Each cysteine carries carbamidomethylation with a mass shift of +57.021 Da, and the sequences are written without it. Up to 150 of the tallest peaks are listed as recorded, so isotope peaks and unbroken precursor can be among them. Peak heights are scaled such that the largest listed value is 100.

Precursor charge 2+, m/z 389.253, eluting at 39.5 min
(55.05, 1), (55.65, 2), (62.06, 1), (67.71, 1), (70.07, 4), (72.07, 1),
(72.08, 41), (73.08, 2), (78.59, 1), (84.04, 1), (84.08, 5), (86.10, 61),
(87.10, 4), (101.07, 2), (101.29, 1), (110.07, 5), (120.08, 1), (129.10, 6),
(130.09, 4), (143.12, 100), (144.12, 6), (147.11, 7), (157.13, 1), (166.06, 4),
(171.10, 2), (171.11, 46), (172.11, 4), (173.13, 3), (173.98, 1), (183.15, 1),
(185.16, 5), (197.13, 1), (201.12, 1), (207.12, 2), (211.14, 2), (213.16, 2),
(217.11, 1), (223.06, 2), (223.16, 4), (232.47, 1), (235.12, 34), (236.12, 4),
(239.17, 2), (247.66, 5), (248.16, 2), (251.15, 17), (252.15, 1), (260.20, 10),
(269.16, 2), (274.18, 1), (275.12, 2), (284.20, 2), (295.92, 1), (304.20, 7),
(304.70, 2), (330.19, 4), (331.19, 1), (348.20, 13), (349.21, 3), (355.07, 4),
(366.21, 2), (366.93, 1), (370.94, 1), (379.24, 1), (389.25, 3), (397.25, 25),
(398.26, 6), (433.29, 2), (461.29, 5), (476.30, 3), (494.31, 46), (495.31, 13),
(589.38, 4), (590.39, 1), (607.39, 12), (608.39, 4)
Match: AVLPHLK
How sure: secure
Mods: none
Molecular formula: C37H64N10O8
Monoisotopic mass: 776.4909 Da
Matched intensity: 89%
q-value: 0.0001
Neutral mass: 776.491 Da
Order not fixed by the main ion series: A1-V2
Explained peaks: P immonium 70.07; V immonium 72.08; V immonium M+1 73.08; K-NH3 immonium 84.08; L/I immonium 86.10; L/I immonium M+1 87.10; H immonium 110.07; y1-H2O+ 129.10; y1-NH3+ 130.09; a2+ 143.12; a2+ M+1 144.12; y1+ 147.11; b2+ 171.11; b2+ M+1 172.11; int. LP-CO 183.15; int. VL-CO 185.16; int. PH-CO 207.12; int. LP 211.14; int. VL 213.16; int. HL-CO 223.16; int. PH 235.12; int. PH M+1 236.12; y4++ 247.66; y4++ M+1 248.16; int. HL 251.15; y2+ 260.20; b3+ 284.20; y5++ 304.20; y5++ M+1 304.70; int. LPH 348.20; int. LPH M+1 349.21; y3-H2O+ 379.24; y3+ 397.25; y3+ M+1 398.26; int. LPHL 461.29; y4-H2O+ 476.30; y4+ 494.31; y4+ M+1 495.31; y5+ 607.39; y5+ M+1 608.39

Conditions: Sampled organism(s): Bacillus atrophaeus ATCC 9372. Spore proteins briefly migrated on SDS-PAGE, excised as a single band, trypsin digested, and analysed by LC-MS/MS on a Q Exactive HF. Recorded for this sample: strain: ATCC 9372; material: spores; extract: SDS-PAGE single band, trypsin digest. Cleavage enzyme: trypsin. What were the spectra measured on? Q Exactive HF.